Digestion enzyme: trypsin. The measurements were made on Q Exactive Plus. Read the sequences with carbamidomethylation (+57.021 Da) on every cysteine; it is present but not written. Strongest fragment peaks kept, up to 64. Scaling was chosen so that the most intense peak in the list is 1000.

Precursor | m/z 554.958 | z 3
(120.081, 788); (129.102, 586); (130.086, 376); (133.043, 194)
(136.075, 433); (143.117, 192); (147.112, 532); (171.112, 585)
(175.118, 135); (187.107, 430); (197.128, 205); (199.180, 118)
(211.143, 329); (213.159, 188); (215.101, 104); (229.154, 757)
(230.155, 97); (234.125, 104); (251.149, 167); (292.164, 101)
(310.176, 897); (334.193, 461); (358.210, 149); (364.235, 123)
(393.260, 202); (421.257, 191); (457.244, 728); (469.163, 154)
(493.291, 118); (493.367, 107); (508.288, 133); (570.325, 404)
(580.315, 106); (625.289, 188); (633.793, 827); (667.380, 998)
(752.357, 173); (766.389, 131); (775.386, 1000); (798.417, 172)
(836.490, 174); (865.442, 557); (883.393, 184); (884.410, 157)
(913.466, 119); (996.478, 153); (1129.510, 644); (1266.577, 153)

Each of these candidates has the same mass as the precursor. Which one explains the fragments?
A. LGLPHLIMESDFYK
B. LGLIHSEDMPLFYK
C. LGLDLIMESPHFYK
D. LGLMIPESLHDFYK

Selected: B, LGLIHSEDMPLFYK. Matches among the b and y ions: 5 for A, 14 for B, 5 for C and 5 for D.

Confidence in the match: 99%
Fragment annotation:
m/z 147.112: y1+
m/z 310.176: y2+
m/z 457.244: y3+
m/z 570.325: y4+
m/z 667.380: y5+
m/z 334.193: y5++
m/z 798.417: y6+
m/z 1129.510: y9+
m/z 1266.577: y10+
m/z 633.793: y10++
m/z 775.386: y13++
m/z 171.112: b2+
m/z 865.442: b8+
m/z 996.478: b9+
m/z 129.102: y1-H2O+
m/z 130.086: y1-NH3+
m/z 292.164: y2-H2O+
m/z 766.389: y13-H2O++
m/z 143.117: a2+
m/z 211.143: PL internal
m/z 251.149: IH internal
m/z 358.210: PLF internal
m/z 364.235: LIH internal
m/z 421.257: GLIH internal
m/z 469.163: HSED internal
m/z 120.081: imm. F
m/z 136.075: imm. Y